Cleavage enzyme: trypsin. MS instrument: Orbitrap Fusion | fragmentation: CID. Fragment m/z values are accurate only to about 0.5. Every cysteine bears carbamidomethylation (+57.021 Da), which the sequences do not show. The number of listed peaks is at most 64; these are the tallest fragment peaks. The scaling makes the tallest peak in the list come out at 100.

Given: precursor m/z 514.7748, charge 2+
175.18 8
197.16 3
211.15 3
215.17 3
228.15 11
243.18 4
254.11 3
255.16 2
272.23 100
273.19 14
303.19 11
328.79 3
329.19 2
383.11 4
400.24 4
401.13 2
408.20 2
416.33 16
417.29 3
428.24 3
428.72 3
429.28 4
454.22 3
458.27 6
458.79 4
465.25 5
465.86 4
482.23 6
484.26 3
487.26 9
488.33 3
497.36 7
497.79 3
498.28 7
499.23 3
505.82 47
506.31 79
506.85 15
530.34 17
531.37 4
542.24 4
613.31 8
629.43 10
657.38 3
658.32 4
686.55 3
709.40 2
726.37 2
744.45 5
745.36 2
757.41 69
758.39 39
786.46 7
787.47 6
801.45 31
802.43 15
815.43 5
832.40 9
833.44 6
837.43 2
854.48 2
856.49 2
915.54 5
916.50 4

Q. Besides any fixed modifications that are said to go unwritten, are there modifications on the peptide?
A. None to report.

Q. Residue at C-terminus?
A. It is arginine (R).

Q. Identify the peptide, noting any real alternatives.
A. INGDVNIQR (0.99)

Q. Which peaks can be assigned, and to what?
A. y1 175.18, b2-NH3 211.15, b2 228.15, y2 303.19, b4-NH3 383.11, b4 400.24, y3 416.33, y3 isotope 417.29, y8++ 458.27, b5-NH3 482.23, parent-H2O++ 505.82, y4 530.34, y4 isotope 531.37, b6 613.31, y5 629.43, b7-NH3 709.40, y6 744.45, y6 isotope 745.36, y7 801.45, y7 isotope 802.43, b8-NH3 837.43, b8 854.48, y8 915.54, y8 isotope 916.50

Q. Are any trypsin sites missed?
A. None.